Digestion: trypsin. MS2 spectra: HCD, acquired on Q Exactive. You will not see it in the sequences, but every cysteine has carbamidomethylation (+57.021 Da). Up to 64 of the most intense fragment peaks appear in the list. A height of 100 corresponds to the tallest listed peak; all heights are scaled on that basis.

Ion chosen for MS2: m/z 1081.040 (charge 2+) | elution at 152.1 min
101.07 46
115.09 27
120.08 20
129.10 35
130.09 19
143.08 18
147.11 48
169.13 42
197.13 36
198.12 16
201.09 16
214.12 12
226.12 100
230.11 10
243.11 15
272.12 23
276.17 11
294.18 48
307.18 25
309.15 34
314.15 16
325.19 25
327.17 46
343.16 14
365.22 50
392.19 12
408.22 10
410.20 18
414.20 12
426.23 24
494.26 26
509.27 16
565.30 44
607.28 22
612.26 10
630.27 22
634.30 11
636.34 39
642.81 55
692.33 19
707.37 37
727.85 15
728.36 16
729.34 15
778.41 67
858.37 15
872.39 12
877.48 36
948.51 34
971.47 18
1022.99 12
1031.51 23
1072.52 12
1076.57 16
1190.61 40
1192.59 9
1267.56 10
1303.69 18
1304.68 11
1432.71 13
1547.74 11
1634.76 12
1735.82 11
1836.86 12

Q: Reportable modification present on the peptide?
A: No modification to report.

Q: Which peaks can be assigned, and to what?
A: [(101.07, "imm(Q)"), (115.09, "int AA-CO"), (120.08, "imm(F)"), (129.10, "y1-H2O"), (130.09, "y1-NH3"), (143.08, "int AA"), (147.11, "y1"), (169.13, "a2"), (197.13, "b2"), (198.12, "int PQ-CO"), (201.09, "int AE"), (214.12, "int AAA"), (226.12, "int PQ"), (230.11, "int QT"), (243.11, "int NQ"), (272.12, "int AAE"), (276.17, "y2-H2O"), (294.18, "y2"), (307.18, "b3-H2O"), (309.15, "int PQT-H2O"), (314.15, "int NQA"), (325.19, "b3"), (327.17, "int PQT"), (343.16, "int AAAE"), (365.22, "y3"), (408.22, "b4-H2O"), (426.23, "b4"), (494.26, "y4"), (509.27, "b5-H2O"), (565.30, "y5"), (630.27, "int PQTTSD"), (636.34, "y6"), (707.37, "y7"), (729.34, "b7"), (778.41, "y8"), (858.37, "b8"), (877.48, "y9"), (948.51, "y10"), (971.47, "b9"), (1022.99, "y20-NH3²⁺"), (1031.51, "y20²⁺"), (1072.52, "p-NH3²⁺"), (1076.57, "y11"), (1190.61, "y12"), (1303.69, "y13")]

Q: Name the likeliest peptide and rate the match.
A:
* VPQTTSDEINQAVAAAAEAFK: 99%

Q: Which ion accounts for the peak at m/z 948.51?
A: The ion y10 gives the peak at m/z 948.51; it corresponds to the last 10 residues (AVAAAAEAFK), charge 1+.